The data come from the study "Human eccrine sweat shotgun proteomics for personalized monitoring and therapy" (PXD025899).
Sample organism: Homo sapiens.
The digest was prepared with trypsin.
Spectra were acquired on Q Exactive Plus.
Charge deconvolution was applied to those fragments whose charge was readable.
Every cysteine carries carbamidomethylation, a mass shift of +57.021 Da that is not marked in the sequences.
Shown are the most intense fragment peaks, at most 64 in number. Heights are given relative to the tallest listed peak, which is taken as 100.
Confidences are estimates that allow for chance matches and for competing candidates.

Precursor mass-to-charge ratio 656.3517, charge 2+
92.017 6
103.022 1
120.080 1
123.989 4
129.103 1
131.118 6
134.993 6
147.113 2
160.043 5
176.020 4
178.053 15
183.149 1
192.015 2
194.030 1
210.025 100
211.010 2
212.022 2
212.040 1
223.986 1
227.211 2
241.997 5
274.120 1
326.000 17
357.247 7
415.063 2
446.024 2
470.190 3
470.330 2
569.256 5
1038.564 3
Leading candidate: ICPDDAAVIPIK (medium, 70%)
Precursor neutral mass: 1310.689 Da
Identified fragments:
129.103 → y1-H2O
147.113 → y1
274.120 → b2
357.247 → y3
470.330 → y4
1038.564 → y10